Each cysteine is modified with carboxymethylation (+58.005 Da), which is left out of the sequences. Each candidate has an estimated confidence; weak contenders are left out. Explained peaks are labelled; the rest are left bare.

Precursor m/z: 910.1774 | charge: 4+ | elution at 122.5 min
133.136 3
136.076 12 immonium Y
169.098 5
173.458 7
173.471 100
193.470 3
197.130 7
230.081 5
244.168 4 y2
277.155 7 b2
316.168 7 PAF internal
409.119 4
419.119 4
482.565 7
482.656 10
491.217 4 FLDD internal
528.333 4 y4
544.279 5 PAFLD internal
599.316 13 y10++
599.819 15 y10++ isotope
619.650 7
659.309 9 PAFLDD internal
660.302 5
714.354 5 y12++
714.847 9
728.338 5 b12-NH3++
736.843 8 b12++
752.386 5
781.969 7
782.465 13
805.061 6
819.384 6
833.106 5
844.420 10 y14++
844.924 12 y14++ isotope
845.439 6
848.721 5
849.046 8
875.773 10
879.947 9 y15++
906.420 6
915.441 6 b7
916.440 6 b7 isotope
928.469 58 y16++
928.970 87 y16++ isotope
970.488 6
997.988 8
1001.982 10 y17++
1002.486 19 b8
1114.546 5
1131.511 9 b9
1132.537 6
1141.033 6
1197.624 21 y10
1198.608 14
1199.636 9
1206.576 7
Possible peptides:
1. YLVHCLQSELNNYM(+15.99)PAFLDDPEENSLQRPK (fairly high)
PTMs: oxidation on M14; Molecular formula: C159H241N41O53S2; Intensity explained: 52%; From protein: Afadin (AFDN, P55196); Position in protein: 729-758; Taxon: Homo sapiens; Observed mass: 3636.680 Da; Order not fixed by the main ion series: Y1-L2, V3-Q7, L10-N12, F17-L18, P21-L26, Q27-R28, P29-K30

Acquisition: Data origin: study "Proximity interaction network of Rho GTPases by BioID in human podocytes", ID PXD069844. The sample originates from Homo sapiens. Conditions of this sample: material: immortalized podocytes, streptavidin pulldown; treatment: BioID bait Rac1; genotype: nucleotide-free mutant. Digestion enzyme: trypsin. Run on Orbitrap Fusion.